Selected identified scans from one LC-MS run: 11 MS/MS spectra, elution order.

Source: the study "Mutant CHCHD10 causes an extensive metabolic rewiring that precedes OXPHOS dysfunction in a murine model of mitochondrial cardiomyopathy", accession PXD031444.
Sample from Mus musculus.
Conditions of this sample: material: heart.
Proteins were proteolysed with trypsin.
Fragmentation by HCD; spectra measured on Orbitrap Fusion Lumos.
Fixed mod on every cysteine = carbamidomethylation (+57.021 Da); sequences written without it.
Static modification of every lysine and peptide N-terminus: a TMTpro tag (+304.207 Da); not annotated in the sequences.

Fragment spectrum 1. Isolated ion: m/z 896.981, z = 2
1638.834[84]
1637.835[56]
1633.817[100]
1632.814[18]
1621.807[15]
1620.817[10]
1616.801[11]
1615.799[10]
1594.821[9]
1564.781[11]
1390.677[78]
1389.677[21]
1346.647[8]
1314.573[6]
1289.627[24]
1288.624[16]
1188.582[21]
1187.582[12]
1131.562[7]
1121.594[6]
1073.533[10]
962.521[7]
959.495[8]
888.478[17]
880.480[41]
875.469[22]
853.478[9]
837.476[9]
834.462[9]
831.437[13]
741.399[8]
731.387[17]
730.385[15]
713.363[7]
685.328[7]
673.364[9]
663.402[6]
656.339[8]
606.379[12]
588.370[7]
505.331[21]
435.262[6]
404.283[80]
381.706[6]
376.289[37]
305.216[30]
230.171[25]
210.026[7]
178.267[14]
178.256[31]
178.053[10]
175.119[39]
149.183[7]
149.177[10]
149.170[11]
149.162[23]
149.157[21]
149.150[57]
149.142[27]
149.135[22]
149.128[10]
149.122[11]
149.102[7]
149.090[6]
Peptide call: VTTGGNQTGPNSSIR (99%)
Matched intensity: 30%
Explained peaks:
1638.834[84] unassigned
1637.835[56] unassigned
1633.817[100] unassigned
1632.814[18] unassigned
1621.807[15] unassigned
1620.817[10] unassigned
1616.801[11] unassigned
1615.799[10] unassigned
1594.821[9] unassigned
1564.781[11] unassigned
1390.677[78] unassigned
1389.677[21] y(14)
1346.647[8] unassigned
1314.573[6] unassigned
1289.627[24] y(13) M+1
1288.624[16] y(13)
1188.582[21] unassigned
1187.582[12] y(12)
1131.562[7] unassigned
1121.594[6] unassigned
1073.533[10] y(10)
962.521[7] b(7)
959.495[8] y(9)
888.478[17] unassigned
880.480[41] unassigned
875.469[22] unassigned
853.478[9] unassigned
837.476[9] unassigned
834.462[9] b(6)
831.437[13] y(8)
741.399[8] unassigned
731.387[17] unassigned
730.385[15] y(7)
713.363[7] y(7)-NH3
685.328[7] unassigned
673.364[9] y(6)
663.402[6] b(4)
656.339[8] y(6)-NH3
606.379[12] b(3)
588.370[7] b(3)-H2O
505.331[21] b(2)
435.262[6] unassigned
404.283[80] b(1)
381.706[6] unassigned
376.289[37] a(1)
305.216[30] intact tag
230.171[25] unassigned
210.026[7] unassigned
178.267[14] unassigned
178.256[31] unassigned
178.053[10] unassigned
175.119[39] y(1)
149.183[7] unassigned
149.177[10] unassigned
149.170[11] unassigned
149.162[23] unassigned
149.157[21] unassigned
149.150[57] unassigned
149.142[27] unassigned
149.135[22] unassigned
149.128[10] unassigned
149.122[11] unassigned
149.102[7] unassigned
149.090[6] unassigned

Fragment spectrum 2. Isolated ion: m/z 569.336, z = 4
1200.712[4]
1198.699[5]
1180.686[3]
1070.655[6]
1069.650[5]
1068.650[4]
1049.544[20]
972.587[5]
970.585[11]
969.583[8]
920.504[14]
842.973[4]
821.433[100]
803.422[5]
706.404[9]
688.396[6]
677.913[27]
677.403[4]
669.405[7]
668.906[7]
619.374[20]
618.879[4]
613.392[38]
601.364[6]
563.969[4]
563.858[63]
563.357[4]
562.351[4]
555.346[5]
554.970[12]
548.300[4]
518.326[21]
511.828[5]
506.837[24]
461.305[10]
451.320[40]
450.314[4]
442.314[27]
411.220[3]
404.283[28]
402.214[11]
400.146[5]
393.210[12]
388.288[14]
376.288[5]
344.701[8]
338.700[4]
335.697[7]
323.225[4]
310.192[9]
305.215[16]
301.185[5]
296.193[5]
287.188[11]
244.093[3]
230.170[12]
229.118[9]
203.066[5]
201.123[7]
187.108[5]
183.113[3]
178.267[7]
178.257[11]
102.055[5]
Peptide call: VGGTSDVEVNEKK (99%)
Matched intensity: 70%
Explained peaks:
1200.712[4] unassigned
1198.699[5] unassigned
1180.686[3] unassigned
1070.655[6] unassigned
1069.650[5] unassigned
1068.650[4] unassigned
1049.544[20] b(8)
972.587[5] unassigned
970.585[11] unassigned
969.583[8] unassigned
920.504[14] b(7)
842.973[4] unassigned
821.433[100] b(6)
803.422[5] b(6)-H2O
706.404[9] b(5)
688.396[6] b(5)-H2O
677.913[27] y(6)²⁺
677.403[4] unassigned
669.405[7] y(6)-NH3²⁺
668.906[7] y(6)-H2O²⁺
619.374[20] b(4)
618.879[4] unassigned
613.392[38] y(5)²⁺
601.364[6] b(4)-H2O
563.969[4] unassigned
563.858[63] y(4)²⁺
563.357[4] unassigned
562.351[4] EK internal
555.346[5] y(4)-NH3²⁺
554.970[12] unassigned
548.300[4] unassigned
518.326[21] b(3)
511.828[5] unassigned
506.837[24] y(3)²⁺
461.305[10] b(2)
451.320[40] y(1)
450.314[4] unassigned
442.314[27] y(2)²⁺
411.220[3] unassigned
404.283[28] b(1)
402.214[11] unassigned
400.146[5] unassigned
393.210[12] unassigned
388.288[14] unassigned
376.288[5] a(1)
344.701[8] unassigned
338.700[4] unassigned
335.697[7] unassigned
323.225[4] unassigned
310.192[9] unassigned
305.215[16] intact tag
301.185[5] unassigned
296.193[5] unassigned
287.188[11] unassigned
244.093[3] NE internal
230.170[12] unassigned
229.118[9] VE internal
203.066[5] SD internal
201.123[7] VE-CO internal
187.108[5] unassigned
183.113[3] unassigned
178.267[7] unassigned
178.257[11] unassigned
102.055[5] imm. E

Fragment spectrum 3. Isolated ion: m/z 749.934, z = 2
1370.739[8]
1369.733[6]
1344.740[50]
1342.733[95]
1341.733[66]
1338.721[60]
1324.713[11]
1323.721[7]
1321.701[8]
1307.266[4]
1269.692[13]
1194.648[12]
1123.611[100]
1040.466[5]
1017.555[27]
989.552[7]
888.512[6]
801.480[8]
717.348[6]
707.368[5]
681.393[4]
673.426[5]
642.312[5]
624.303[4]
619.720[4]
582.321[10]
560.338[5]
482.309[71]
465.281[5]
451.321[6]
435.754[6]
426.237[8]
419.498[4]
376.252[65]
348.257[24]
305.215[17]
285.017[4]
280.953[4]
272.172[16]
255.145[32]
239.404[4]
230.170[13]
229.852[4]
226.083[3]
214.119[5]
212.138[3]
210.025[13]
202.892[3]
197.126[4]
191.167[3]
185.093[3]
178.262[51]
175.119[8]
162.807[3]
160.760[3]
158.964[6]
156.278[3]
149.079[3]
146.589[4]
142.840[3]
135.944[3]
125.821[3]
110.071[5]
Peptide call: APSLQSEPLPR (99%)
Matched intensity: 42%
Explained peaks:
1370.739[8] unassigned
1369.733[6] unassigned
1344.740[50] unassigned
1342.733[95] unassigned
1341.733[66] unassigned
1338.721[60] unassigned
1324.713[11] unassigned
1323.721[7] unassigned
1321.701[8] unassigned
1307.266[4] unassigned
1269.692[13] unassigned
1194.648[12] unassigned
1123.611[100] y(10)
1040.466[5] unassigned
1017.555[27] b(7)
989.552[7] unassigned
888.512[6] b(6)
801.480[8] b(5)
717.348[6] unassigned
707.368[5] unassigned
681.393[4] unassigned
673.426[5] b(4)
642.312[5] PSLQSE internal
624.303[4] unassigned
619.720[4] unassigned
582.321[10] unassigned
560.338[5] b(3)
482.309[71] y(4)
465.281[5] y(4)-NH3
451.321[6] unassigned
435.754[6] unassigned
426.237[8] PSLQ internal
419.498[4] unassigned
376.252[65] b(1)
348.257[24] a(1)
305.215[17] intact tag
285.017[4] unassigned
280.953[4] unassigned
272.172[16] y(2)
255.145[32] y(2)-NH3
239.404[4] unassigned
230.170[13] unassigned
229.852[4] unassigned
226.083[3] unassigned
214.119[5] unassigned
212.138[3] unassigned
210.025[13] unassigned
202.892[3] unassigned
197.126[4] unassigned
191.167[3] unassigned
185.093[3] unassigned
178.262[51] unassigned
175.119[8] y(1)
162.807[3] unassigned
160.760[3] unassigned
158.964[6] unassigned
156.278[3] unassigned
149.079[3] unassigned
146.589[4] unassigned
142.840[3] unassigned
135.944[3] unassigned
125.821[3] unassigned
110.071[5] unassigned

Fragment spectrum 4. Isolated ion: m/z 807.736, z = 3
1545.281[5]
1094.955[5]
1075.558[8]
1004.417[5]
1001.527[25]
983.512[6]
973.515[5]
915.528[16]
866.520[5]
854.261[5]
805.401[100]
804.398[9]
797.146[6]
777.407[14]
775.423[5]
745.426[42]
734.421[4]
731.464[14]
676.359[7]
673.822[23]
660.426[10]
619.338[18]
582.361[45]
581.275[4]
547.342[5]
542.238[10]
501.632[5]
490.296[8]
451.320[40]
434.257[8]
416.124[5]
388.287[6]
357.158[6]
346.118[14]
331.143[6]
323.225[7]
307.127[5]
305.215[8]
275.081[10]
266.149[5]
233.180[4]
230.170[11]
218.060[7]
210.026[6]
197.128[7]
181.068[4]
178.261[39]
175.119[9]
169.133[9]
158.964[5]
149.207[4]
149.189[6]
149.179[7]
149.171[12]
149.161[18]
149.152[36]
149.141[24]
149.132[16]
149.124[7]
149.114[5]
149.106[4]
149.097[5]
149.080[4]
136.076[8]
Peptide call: NAEGEPVCNACGLYMK (99%)
Matched intensity: 52%
Explained peaks:
1545.281[5] unassigned
1094.955[5] unassigned
1075.558[8] y(6)
1004.417[5] unassigned
1001.527[25] b(7)
983.512[6] b(7)-H2O
973.515[5] unassigned
915.528[16] y(5)
866.520[5] unassigned
854.261[5] unassigned
805.401[100] b(5)
804.398[9] unassigned
797.146[6] unassigned
777.407[14] a(5)
775.423[5] unassigned
745.426[42] y(3)
734.421[4] unassigned
731.464[14] unassigned
676.359[7] b(4)
673.822[23] unassigned
660.426[10] unassigned
619.338[18] b(3)
582.361[45] y(2)
581.275[4] unassigned
547.342[5] unassigned
542.238[10] PVCNA internal
501.632[5] unassigned
490.296[8] b(2)
451.320[40] y(1)
434.257[8] unassigned
416.124[5] unassigned
388.287[6] unassigned
357.158[6] PVC internal
346.118[14] CNA internal
331.143[6] CGL internal
323.225[7] unassigned
307.127[5] unassigned
305.215[8] intact tag
275.081[10] CN internal
266.149[5] unassigned
233.180[4] unassigned
230.170[11] unassigned
218.060[7] CG internal
210.026[6] unassigned
197.128[7] PV internal
181.068[4] unassigned
178.261[39] unassigned
175.119[9] unassigned
169.133[9] PV-CO internal
158.964[5] unassigned
149.207[4] unassigned
149.189[6] unassigned
149.179[7] unassigned
149.171[12] unassigned
149.161[18] unassigned
149.152[36] unassigned
149.141[24] unassigned
149.132[16] unassigned
149.124[7] unassigned
149.114[5] unassigned
149.106[4] unassigned
149.097[5] unassigned
149.080[4] unassigned
136.076[8] imm. Y

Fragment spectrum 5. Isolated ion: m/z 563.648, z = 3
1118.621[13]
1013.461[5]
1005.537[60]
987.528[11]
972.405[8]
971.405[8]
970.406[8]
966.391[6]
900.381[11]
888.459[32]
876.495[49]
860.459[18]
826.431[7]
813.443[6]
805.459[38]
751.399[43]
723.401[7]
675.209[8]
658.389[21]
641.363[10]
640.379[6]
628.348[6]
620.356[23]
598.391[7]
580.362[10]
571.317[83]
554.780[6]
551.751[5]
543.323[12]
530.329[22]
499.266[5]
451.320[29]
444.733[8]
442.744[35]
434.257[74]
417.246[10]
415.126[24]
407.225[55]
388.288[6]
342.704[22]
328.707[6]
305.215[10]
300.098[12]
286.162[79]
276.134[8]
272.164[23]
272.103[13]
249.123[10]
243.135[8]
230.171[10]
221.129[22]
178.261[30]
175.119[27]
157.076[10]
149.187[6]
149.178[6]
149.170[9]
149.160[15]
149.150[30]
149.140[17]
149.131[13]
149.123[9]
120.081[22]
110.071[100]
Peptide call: EHLEAFQLLER (99%)
Matched intensity: 60%
Explained peaks:
1118.621[13] y(9)
1013.461[5] unassigned
1005.537[60] y(8)
987.528[11] y(8)-H2O
972.405[8] unassigned
971.405[8] unassigned
970.406[8] unassigned
966.391[6] unassigned
900.381[11] unassigned
888.459[32] unassigned
876.495[49] y(7)
860.459[18] unassigned
826.431[7] unassigned
813.443[6] b(4)
805.459[38] y(6)
751.399[43] unassigned
723.401[7] unassigned
675.209[8] unassigned
658.389[21] y(5)
641.363[10] y(5)-NH3
640.379[6] y(5)-H2O
628.348[6] y(10)²⁺
620.356[23] unassigned
598.391[7] unassigned
580.362[10] unassigned
571.317[83] b(2)
554.780[6] unassigned
551.751[5] unassigned
543.323[12] a(2)
530.329[22] y(4)
499.266[5] unassigned
451.320[29] unassigned
444.733[8] unassigned
442.744[35] b(5)²⁺
434.257[74] b(1)
417.246[10] y(3)
415.126[24] unassigned
407.225[55] b(4)²⁺
388.288[6] unassigned
342.704[22] b(3)²⁺
328.707[6] unassigned
305.215[10] intact tag
300.098[12] unassigned
286.162[79] b(2)²⁺
276.134[8] FQ internal
272.164[23] unassigned
272.103[13] unassigned
249.123[10] unassigned
243.135[8] LE internal
230.171[10] unassigned
221.129[22] unassigned
178.261[30] unassigned
175.119[27] y(1)
157.076[10] unassigned
149.187[6] unassigned
149.178[6] unassigned
149.170[9] unassigned
149.160[15] unassigned
149.150[30] unassigned
149.140[17] unassigned
149.131[13] unassigned
149.123[9] unassigned
120.081[22] imm. F
110.071[100] imm. H

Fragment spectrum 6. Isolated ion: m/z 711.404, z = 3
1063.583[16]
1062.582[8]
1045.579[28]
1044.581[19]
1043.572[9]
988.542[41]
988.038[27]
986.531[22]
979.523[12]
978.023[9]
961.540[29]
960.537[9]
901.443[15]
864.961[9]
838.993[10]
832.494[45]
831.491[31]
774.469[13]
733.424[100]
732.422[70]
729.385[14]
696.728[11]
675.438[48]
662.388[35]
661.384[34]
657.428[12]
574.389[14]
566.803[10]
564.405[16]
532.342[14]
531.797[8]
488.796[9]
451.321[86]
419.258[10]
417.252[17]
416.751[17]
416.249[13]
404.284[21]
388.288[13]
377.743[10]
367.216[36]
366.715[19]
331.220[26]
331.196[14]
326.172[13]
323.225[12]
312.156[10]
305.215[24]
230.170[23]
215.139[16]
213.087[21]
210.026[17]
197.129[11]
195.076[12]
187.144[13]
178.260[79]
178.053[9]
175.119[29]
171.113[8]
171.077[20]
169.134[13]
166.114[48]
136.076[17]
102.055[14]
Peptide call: VLGTPVETIELTEDRR (90%)
Matched intensity: 20%
Explained peaks:
1063.583[16] unassigned
1062.582[8] unassigned
1045.579[28] unassigned
1044.581[19] unassigned
1043.572[9] unassigned
988.542[41] unassigned
988.038[27] unassigned
986.531[22] unassigned
979.523[12] unassigned
978.023[9] unassigned
961.540[29] unassigned
960.537[9] unassigned
901.443[15] y(7)-NH3
864.961[9] y(15)²⁺
838.993[10] unassigned
832.494[45] unassigned
831.491[31] unassigned
774.469[13] unassigned
733.424[100] unassigned
732.422[70] unassigned
729.385[14] y(12)²⁺
696.728[11] unassigned
675.438[48] b(4)
662.388[35] unassigned
661.384[34] unassigned
657.428[12] b(4)-H2O
574.389[14] b(3)
566.803[10] y(9)²⁺
564.405[16] unassigned
532.342[14] unassigned
531.797[8] unassigned
488.796[9] unassigned
451.321[86] unassigned
419.258[10] unassigned
417.252[17] unassigned
416.751[17] unassigned
416.249[13] unassigned
404.284[21] b(1)
388.288[13] unassigned
377.743[10] unassigned
367.216[36] unassigned
366.715[19] unassigned
331.220[26] y(2)
331.196[14] unassigned
326.172[13] unassigned
323.225[12] unassigned
312.156[10] unassigned
305.215[24] intact tag
230.170[23] unassigned
215.139[16] unassigned
213.087[21] unassigned
210.026[17] unassigned
197.129[11] unassigned
195.076[12] unassigned
187.144[13] unassigned
178.260[79] unassigned
178.053[9] unassigned
175.119[29] y(1)
171.113[8] unassigned
171.077[20] unassigned
169.134[13] unassigned
166.114[48] y(2)²⁺
136.076[17] unassigned
102.055[14] imm. E

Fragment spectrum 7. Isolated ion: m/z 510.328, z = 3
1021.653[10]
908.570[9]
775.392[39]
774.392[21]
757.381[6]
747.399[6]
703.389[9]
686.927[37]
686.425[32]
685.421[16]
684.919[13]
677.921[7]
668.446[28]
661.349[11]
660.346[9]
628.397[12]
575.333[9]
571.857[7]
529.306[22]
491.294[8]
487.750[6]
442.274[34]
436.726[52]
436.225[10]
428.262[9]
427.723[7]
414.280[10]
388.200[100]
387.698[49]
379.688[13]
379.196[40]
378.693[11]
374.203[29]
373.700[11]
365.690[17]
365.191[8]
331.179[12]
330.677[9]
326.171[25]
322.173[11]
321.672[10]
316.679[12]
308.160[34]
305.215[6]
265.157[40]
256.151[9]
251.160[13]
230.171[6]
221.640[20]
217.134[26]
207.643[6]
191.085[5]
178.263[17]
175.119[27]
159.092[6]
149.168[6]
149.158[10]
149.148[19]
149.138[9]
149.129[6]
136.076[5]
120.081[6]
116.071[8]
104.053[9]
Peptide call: WLTRPALLVR (90%)
Matched intensity: 10%
Explained peaks:
1021.653[10] y(9)-NH3
908.570[9] y(8)-NH3
775.392[39] unassigned
774.392[21] unassigned
757.381[6] unassigned
747.399[6] unassigned
703.389[9] unassigned
686.927[37] unassigned
686.425[32] unassigned
685.421[16] unassigned
684.919[13] unassigned
677.921[7] unassigned
668.446[28] y(6)
661.349[11] unassigned
660.346[9] unassigned
628.397[12] b(8)²⁺
575.333[9] unassigned
571.857[7] b(7)²⁺
529.306[22] unassigned
491.294[8] b(1)
487.750[6] unassigned
442.274[34] unassigned
436.726[52] unassigned
436.225[10] unassigned
428.262[9] unassigned
427.723[7] unassigned
414.280[10] unassigned
388.200[100] unassigned
387.698[49] unassigned
379.688[13] unassigned
379.196[40] unassigned
378.693[11] unassigned
374.203[29] unassigned
373.700[11] unassigned
365.690[17] unassigned
365.191[8] unassigned
331.179[12] unassigned
330.677[9] unassigned
326.171[25] unassigned
322.173[11] unassigned
321.672[10] unassigned
316.679[12] unassigned
308.160[34] unassigned
305.215[6] intact tag
265.157[40] unassigned
256.151[9] unassigned
251.160[13] unassigned
230.171[6] unassigned
221.640[20] unassigned
217.134[26] unassigned
207.643[6] unassigned
191.085[5] unassigned
178.263[17] unassigned
175.119[27] y(1)
159.092[6] imm. W
149.168[6] unassigned
149.158[10] unassigned
149.148[19] unassigned
149.138[9] unassigned
149.129[6] unassigned
136.076[5] unassigned
120.081[6] unassigned
116.071[8] unassigned
104.053[9] unassigned

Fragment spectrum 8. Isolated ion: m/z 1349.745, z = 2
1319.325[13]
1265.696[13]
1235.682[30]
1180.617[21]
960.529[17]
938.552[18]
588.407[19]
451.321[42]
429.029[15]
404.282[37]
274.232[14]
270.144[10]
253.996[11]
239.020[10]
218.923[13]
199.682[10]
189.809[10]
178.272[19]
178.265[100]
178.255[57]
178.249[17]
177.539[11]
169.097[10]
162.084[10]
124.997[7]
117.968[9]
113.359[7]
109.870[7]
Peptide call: VLAENEYGIGLPAETAESVK (90%)
Matched intensity: 33%
Explained peaks:
1319.325[13] unassigned
1265.696[13] unassigned
1235.682[30] y(9)
1180.617[21] b(8)
960.529[17] b(6)
938.552[18] y(6)
588.407[19] b(3)
451.321[42] y(1)
429.029[15] unassigned
404.282[37] b(1)
274.232[14] unassigned
270.144[10] unassigned
253.996[11] unassigned
239.020[10] unassigned
218.923[13] unassigned
199.682[10] unassigned
189.809[10] unassigned
178.272[19] unassigned
178.265[100] unassigned
178.255[57] unassigned
178.249[17] unassigned
177.539[11] unassigned
169.097[10] unassigned
162.084[10] unassigned
124.997[7] unassigned
117.968[9] unassigned
113.359[7] unassigned
109.870[7] unassigned

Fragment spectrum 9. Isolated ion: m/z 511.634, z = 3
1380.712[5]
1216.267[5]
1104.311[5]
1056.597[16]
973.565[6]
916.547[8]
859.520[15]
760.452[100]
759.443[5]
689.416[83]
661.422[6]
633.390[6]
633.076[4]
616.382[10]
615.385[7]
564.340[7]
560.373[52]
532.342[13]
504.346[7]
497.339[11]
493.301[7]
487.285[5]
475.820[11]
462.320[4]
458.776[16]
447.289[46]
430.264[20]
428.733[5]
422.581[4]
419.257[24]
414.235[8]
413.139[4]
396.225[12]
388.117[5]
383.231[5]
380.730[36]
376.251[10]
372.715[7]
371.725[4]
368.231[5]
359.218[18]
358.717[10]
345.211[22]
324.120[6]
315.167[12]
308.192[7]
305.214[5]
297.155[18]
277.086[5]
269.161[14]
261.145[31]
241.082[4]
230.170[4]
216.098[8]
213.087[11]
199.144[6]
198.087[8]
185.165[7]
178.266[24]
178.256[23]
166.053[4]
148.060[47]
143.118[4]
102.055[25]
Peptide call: AALEAVGGTVVLE (99%)
Matched intensity: 52%
Explained peaks:
1380.712[5] unassigned
1216.267[5] unassigned
1104.311[5] unassigned
1056.597[16] b(9)-H2O
973.565[6] b(8)
916.547[8] b(7)
859.520[15] b(6)
760.452[100] b(5)
759.443[5] unassigned
689.416[83] b(4)
661.422[6] a(4)
633.390[6] unassigned
633.076[4] unassigned
616.382[10] unassigned
615.385[7] unassigned
564.340[7] unassigned
560.373[52] b(3)
532.342[13] unassigned
504.346[7] unassigned
497.339[11] unassigned
493.301[7] unassigned
487.285[5] unassigned
475.820[11] unassigned
462.320[4] unassigned
458.776[16] unassigned
447.289[46] b(2)
430.264[20] unassigned
428.733[5] unassigned
422.581[4] unassigned
419.257[24] unassigned
414.235[8] unassigned
413.139[4] unassigned
396.225[12] unassigned
388.117[5] unassigned
383.231[5] unassigned
380.730[36] unassigned
376.251[10] b(1)
372.715[7] unassigned
371.725[4] unassigned
368.231[5] unassigned
359.218[18] unassigned
358.717[10] unassigned
345.211[22] unassigned
324.120[6] unassigned
315.167[12] VGGT internal
308.192[7] unassigned
305.214[5] intact tag
297.155[18] unassigned
277.086[5] unassigned
269.161[14] unassigned
261.145[31] y(2)
241.082[4] unassigned
230.170[4] unassigned
216.098[8] GGT internal
213.087[11] unassigned
199.144[6] VV internal
198.087[8] GGT-H2O internal
185.165[7] unassigned
178.266[24] unassigned
178.256[23] unassigned
166.053[4] unassigned
148.060[47] y(1)
143.118[4] unassigned
102.055[25] imm. E

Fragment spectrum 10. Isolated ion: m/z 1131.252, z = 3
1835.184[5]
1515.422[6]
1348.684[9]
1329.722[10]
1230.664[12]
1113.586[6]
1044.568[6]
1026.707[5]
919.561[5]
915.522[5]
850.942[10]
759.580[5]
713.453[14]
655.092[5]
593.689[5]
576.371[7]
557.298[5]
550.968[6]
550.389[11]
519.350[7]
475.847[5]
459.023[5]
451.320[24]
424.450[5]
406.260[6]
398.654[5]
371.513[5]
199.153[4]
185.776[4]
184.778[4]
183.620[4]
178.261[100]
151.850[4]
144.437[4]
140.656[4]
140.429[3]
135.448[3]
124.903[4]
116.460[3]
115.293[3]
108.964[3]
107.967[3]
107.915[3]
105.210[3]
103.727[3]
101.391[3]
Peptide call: TLGPNQESVVQNEIMVCATSTDYVK (90%)
Matched intensity: 32%
Explained peaks:
1835.184[5] unassigned
1515.422[6] unassigned
1348.684[9] y(9)
1329.722[10] b(10)
1230.664[12] b(9)
1113.586[6] b(8)-H2O
1044.568[6] b(7)
1026.707[5] unassigned
919.561[5] unassigned
915.522[5] b(6)
850.942[10] unassigned
759.580[5] unassigned
713.453[14] y(3)
655.092[5] unassigned
593.689[5] unassigned
576.371[7] b(3)
557.298[5] unassigned
550.968[6] unassigned
550.389[11] y(2)
519.350[7] b(2)
475.847[5] unassigned
459.023[5] unassigned
451.320[24] y(1)
424.450[5] unassigned
406.260[6] b(1)
398.654[5] unassigned
371.513[5] unassigned
199.153[4] unassigned
185.776[4] unassigned
184.778[4] unassigned
183.620[4] unassigned
178.261[100] unassigned
151.850[4] unassigned
144.437[4] unassigned
140.656[4] unassigned
140.429[3] unassigned
135.448[3] unassigned
124.903[4] unassigned
116.460[3] unassigned
115.293[3] unassigned
108.964[3] unassigned
107.967[3] unassigned
107.915[3] unassigned
105.210[3] unassigned
103.727[3] unassigned
101.391[3] unassigned

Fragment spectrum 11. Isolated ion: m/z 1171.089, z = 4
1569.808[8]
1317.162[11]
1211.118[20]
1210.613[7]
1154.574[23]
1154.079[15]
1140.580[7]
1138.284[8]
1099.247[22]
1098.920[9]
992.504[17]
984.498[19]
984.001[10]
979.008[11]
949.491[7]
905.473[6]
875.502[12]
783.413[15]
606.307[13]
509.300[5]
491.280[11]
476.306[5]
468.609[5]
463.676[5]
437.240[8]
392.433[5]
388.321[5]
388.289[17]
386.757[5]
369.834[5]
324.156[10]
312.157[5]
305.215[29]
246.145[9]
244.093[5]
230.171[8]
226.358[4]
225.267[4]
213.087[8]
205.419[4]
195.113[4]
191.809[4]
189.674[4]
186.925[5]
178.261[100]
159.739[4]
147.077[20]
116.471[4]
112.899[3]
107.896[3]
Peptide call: ADDTFEALRIEPFSSPPELPDVMKPQDSGGSANEQAVQ (90%)
Matched intensity: 42%
Explained peaks:
1569.808[8] unassigned
1317.162[11] unassigned
1211.118[20] unassigned
1210.613[7] b(19)²⁺
1154.574[23] b(18)²⁺ M+1
1154.079[15] b(18)²⁺
1140.580[7] unassigned
1138.284[8] unassigned
1099.247[22] b(24)³⁺ M+1
1098.920[9] b(24)³⁺
992.504[17] b(15)²⁺
984.498[19] unassigned
984.001[10] unassigned
979.008[11] unassigned
949.491[7] unassigned
905.473[6] b(13)²⁺
875.502[12] PDVMK internal
783.413[15] b(11)²⁺
606.307[13] b(3)
509.300[5] unassigned
491.280[11] b(2)
476.306[5] unassigned
468.609[5] unassigned
463.676[5] unassigned
437.240[8] PPEL internal
392.433[5] unassigned
388.321[5] unassigned
388.289[17] unassigned
386.757[5] unassigned
369.834[5] unassigned
324.156[10] PPE internal
312.157[5] PDV internal
305.215[29] intact tag
246.145[9] y(2)
244.093[5] unassigned
230.171[8] unassigned
226.358[4] unassigned
225.267[4] unassigned
213.087[8] unassigned
205.419[4] unassigned
195.113[4] unassigned
191.809[4] unassigned
189.674[4] unassigned
186.925[5] unassigned
178.261[100] unassigned
159.739[4] unassigned
147.077[20] y(1)
116.471[4] unassigned
112.899[3] unassigned
107.896[3] unassigned